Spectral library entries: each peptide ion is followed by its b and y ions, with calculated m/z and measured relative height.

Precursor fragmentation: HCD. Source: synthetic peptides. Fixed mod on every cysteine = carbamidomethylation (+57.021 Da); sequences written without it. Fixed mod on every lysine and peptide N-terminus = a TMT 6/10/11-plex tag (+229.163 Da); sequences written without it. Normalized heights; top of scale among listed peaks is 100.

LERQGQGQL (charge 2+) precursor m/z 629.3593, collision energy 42
132.1019   23.0 [y1], 260.1605   11.0 [y2], 317.1819   11.0 [y3], 343.2543   83.0 [b1], 378.7319   15.0 [b4²⁺]
407.2426   32.0 [b5²⁺], 445.2405   4.0 [y4], 471.2719   46.0 [b6²⁺], 472.2969   100.0 [b2], 499.7827   50.0 [b7²⁺]
502.2620   3.0 [y5], 563.8120   57.0 [b8²⁺], 628.3979   39.0 [b3], 630.3206   5.0 [y6], 786.4217   37.0 [y7]
813.4780   25.0 [b5], 915.4643   30.0 [y8], 998.5580   13.0 [b7], 1126.6166   2.0 [b8]

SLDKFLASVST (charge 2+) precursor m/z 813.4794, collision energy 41
120.0655   4.0 [y1], 207.0975   9.0 [y2], 317.2022   24.0 [b1], 430.2863   13.0 [b2], 525.3234   89.0 [b5²⁺]
545.3132   93.0 [b3], 581.8654   100.0 [b6²⁺], 617.3840   100.0 [b7²⁺], 660.9000   74.0 [b8²⁺], 710.4342   6.0 [b9²⁺]
753.9503   6.0 [b10²⁺], 902.5712   8.0 [b4], 1049.6395   10.0 [b5], 1081.6455   5.0 [y8], 1162.7236   8.0 [b6]
1233.7607   4.0 [b7], 1320.7927   2.0 [b8]

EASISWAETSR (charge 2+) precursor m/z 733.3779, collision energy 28
175.1190   73.0 [y1], 262.1510   10.0 [y2], 359.2128   100.0 [b1], 363.1987   59.0 [y3], 430.2499   41.0 [b2]
517.2819   35.0 [b3], 563.2784   13.0 [y5], 630.3660   47.0 [b4], 717.3980   53.0 [b5], 749.3577   10.0 [y6]
836.3897   45.0 [y7], 903.4774   29.0 [b6], 949.4738   24.0 [y8], 974.5145   39.0 [b7], 1036.5059   36.0 [y9]
1103.5570   59.0 [b8], 1107.5430   79.0 [y10], 1204.6047   14.0 [b9], 1291.6367   23.0 [b10]

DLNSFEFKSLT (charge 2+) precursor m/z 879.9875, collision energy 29
345.1971   34.5 [b1], 458.2812   18.2 [b2], 572.3242   16.4 [b3], 659.3562   10.9 [b4], 677.4395   12.7 [y4]
720.4004   49.1 [b8²⁺], 763.9164   49.1 [b9²⁺], 820.4584   100.0 [b10²⁺], 824.5079   20.0 [y5], 935.4672   20.0 [b6]
953.5505   7.3 [y6], 1082.5356   7.3 [b7], 1100.6189   9.1 [y7], 1187.6510   10.9 [y8], 1301.6938   9.1 [y9]
1414.7780   10.9 [y10]

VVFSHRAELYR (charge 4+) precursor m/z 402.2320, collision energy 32
175.1190   15.0 [y1], 315.5069   11.0 [y7³⁺], 319.1940   2.0 [b6³⁺], 329.2386   75.0 [b1], 338.1823   8.0 [y2]
344.5175   6.0 [y8³⁺], 385.8873   2.0 [b8³⁺], 393.5403   3.0 [y9³⁺], 404.2272   13.0 [y6²⁺], 428.3070   78.0 [b2]
451.2664   9.0 [y3], 472.7567   42.0 [y7²⁺], 516.2727   100.0 [y8²⁺], 575.3754   13.0 [b3], 578.3273   3.0 [b8²⁺]
580.3090   3.0 [y4], 589.8069   38.0 [y9²⁺], 639.3411   4.0 [y10²⁺], 651.3461   12.0 [y5], 662.4075   3.0 [b4]

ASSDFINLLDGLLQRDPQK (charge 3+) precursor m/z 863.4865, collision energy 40
301.2073   22.0 [b1], 376.2757   31.0 [y1], 388.2393   13.0 [b2], 436.7612   1.0 [y5²⁺], 475.2714   6.0 [b3]
500.7905   2.0 [y6²⁺], 504.3343   8.0 [y2], 557.3325   2.0 [y7²⁺], 590.2983   81.0 [b4], 601.3871   100.0 [y3]
613.8746   1.0 [y8²⁺], 642.3853   62.0 [y9²⁺], 699.8987   2.0 [y10²⁺], 716.4140   10.0 [y4], 737.3668   55.0 [b5]
756.4408   2.0 [y11²⁺], 812.9828   2.0 [y12²⁺], 850.4508   24.0 [b6], 870.0043   3.0 [y13²⁺], 872.5151   3.0 [y5]
937.0227   2.0 [b15²⁺], 964.4937   34.0 [b7], 994.5361   14.0 [b16²⁺], 1000.0805   4.0 [y15²⁺], 1000.5737   6.0 [y6]
1077.5778   12.0 [b8], 1113.6577   4.0 [y7], 1144.6260   1.0 [y18²⁺], 1190.6619   3.0 [b9], 1283.7633   12.0 [y9]
1305.6888   12.0 [b10], 1362.7102   3.0 [b11], 1398.7903   8.0 [y10], 1475.7943   1.0 [b12], 1511.8743   3.0 [y11]
1739.0013   2.0 [y13]

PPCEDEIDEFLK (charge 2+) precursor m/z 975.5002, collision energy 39
327.2230   6.0 [b1], 376.2757   100.0 [y1], 489.3598   33.0 [y2], 584.3064   6.0 [b3], 636.4282   21.0 [y3]
713.3490   10.0 [b4], 765.4708   34.0 [y4], 828.3759   36.0 [b5], 880.4977   11.0 [y5], 957.4185   17.0 [b6]
993.5818   6.0 [y6], 1070.5026   6.0 [b7], 1122.6244   9.0 [y7], 1185.5295   25.0 [b8], 1237.6514   5.0 [y8]
1314.5721   10.0 [b9], 1461.6405   6.0 [b10], 1574.7246   2.0 [b11], 1623.7773   5.0 [y11]

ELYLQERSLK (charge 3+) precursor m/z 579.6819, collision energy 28
359.2128   37.0 [b1], 366.7501   98.0 [y4²⁺], 376.2757   88.0 [y1], 472.2969   36.0 [b2], 489.3598   44.0 [y2]
576.3918   86.0 [y3], 581.3269   72.0 [b7²⁺], 624.8429   30.0 [b8²⁺], 633.3744   47.0 [y8²⁺], 635.3602   100.0 [b3]
681.3849   21.0 [b9²⁺], 689.9164   79.0 [y9²⁺], 748.4443   67.0 [b4], 876.5028   25.0 [b5], 1005.5454   26.0 [b6]

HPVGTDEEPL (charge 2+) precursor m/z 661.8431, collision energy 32
132.1019   3.0 [y1], 229.1547   100.0 [y2], 367.2291   26.0 [b1], 418.7268   16.0 [b6²⁺], 464.2819   1.0 [b2]
483.2481   18.0 [b7²⁺], 547.7694   15.0 [b8²⁺], 563.3503   10.0 [b3], 596.2958   5.0 [b9²⁺], 620.3718   4.0 [b4]
721.4194   2.0 [b5], 836.4464   6.0 [b6], 965.4890   7.0 [b7], 1094.5316   31.0 [b8]